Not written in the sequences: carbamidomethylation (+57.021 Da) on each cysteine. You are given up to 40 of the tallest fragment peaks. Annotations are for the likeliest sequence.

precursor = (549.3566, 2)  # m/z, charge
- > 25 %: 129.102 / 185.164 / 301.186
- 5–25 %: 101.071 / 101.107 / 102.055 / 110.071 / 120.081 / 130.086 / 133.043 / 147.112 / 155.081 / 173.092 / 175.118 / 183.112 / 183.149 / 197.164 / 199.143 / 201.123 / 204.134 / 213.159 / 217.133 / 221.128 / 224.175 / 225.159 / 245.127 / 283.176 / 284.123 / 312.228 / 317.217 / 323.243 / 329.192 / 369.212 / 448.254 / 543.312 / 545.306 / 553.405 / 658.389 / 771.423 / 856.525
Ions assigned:
- 147.112: y_1 +K
- 204.134: y_2 +G
- 301.186: y_3 +P
- 448.254: y_4 +F
- 545.306: y_5 +P
- 658.389: y_6 +L
- 856.525: y_8 +VV
- 553.405: b_5
- 129.102: y_1-H2O
- 130.086: y_1-NH3
- 283.176: y_3-H2O
- 224.175: b_2-H2O
- 225.159: b_2-NH3
- 323.243: b_3-H2O
- 317.217: b_6-NH3++
- 101.107: a_1
- 155.081: PG internal
- 185.164: LV-CO internal
- 199.143: VV internal
- 213.159: LV internal
- 217.133: PF-CO internal
- 245.127: PF internal
- 312.228: LVV internal
- 120.081: immonium F
Hits:
1) KLVVLPFPGK (0.99)
Error: -2.0 ppm | Explained intensity: 75% | Cleavages seen: 7 of 9 | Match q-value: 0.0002 | Protein's organism: Rattus norvegicus | Neutral mass: 1096.699 Da | Residues whose order the peaks leave open: K1-L2

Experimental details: Organism of origin: Rattus norvegicus. Sample conditions: method: nanoLC-MS/MS, data-dependent acquisition, label-free. Proteolysis: trypsin.